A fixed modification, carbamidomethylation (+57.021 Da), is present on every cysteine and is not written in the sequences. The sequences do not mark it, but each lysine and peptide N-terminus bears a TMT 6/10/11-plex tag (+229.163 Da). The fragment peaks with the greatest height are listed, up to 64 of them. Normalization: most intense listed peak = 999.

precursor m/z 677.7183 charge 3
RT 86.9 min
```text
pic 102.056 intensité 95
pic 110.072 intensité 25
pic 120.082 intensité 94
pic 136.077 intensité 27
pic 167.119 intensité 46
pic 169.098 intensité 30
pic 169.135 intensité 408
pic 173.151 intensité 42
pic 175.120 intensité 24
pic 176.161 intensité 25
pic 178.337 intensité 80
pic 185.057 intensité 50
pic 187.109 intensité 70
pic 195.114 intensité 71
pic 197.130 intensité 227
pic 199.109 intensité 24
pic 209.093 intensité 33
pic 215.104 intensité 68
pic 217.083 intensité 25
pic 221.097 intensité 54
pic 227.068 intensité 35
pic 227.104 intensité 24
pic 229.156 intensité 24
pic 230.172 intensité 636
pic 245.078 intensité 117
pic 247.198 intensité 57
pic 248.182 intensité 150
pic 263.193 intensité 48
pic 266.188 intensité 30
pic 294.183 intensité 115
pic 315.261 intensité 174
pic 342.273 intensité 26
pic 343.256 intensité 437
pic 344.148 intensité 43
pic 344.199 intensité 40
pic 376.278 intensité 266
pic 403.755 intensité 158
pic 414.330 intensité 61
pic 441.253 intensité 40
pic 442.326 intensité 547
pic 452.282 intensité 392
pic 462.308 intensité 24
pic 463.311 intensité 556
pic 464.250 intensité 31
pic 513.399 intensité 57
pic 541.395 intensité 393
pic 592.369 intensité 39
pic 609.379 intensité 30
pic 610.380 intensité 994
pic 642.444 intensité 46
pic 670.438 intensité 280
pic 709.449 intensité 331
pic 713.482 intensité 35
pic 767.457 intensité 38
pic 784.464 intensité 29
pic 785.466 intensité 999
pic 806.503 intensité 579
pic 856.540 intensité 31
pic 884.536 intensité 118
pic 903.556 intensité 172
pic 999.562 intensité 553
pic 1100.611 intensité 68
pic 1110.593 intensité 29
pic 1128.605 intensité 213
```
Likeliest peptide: IVVEDVDEPPVFSK
Confidence: 99%
Modified residues: only the fixed ones
Calculated mass: 2030.1342 Da
Explained intensity: 92%
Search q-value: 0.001
From protein: Cadherin-6 (CDH6, P55285)
Position in protein: 372-385
Ions assigned:
ion	m/z
b5	785.466
y3	610.380
intact tag	230.172
y5	806.503
y2	463.311
b7	999.562
b2	442.326
b1	343.256
internal PV-CO	169.135
b3	541.395
y6 2+	452.282
y4	709.449
b4	670.438
y1	376.278
internal PV	197.130
b8	1128.605
a1	315.261
y6	903.556
y5 2+	403.755
b6	884.536
internal ED	245.078
internal PPV	294.183
immonium E	102.056
immonium F	120.082
internal PP	195.114
internal DV-CO	187.109
internal DV	215.104
a8	1100.611
a2	414.330
a3	513.399
internal PP-CO	167.119
a4	642.444
internal VED	344.148
internal PVF	344.199
internal PPVF	441.253
y3-H2O	592.369
b5-H2O	767.457
internal ED-H2O	227.068
internal EP-H2O	209.093
a6	856.540
b8-H2O	1110.593
internal ED-CO	217.083
internal EP-CO	199.109
internal EP	227.104

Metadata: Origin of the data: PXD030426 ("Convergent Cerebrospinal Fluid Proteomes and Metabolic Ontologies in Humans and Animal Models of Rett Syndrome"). The study's record names Homo sapiens and Rattus norvegicus. The digesting enzyme was trypsin. The spectra come from Orbitrap Fusion Lumos, and fragmentation was by HCD.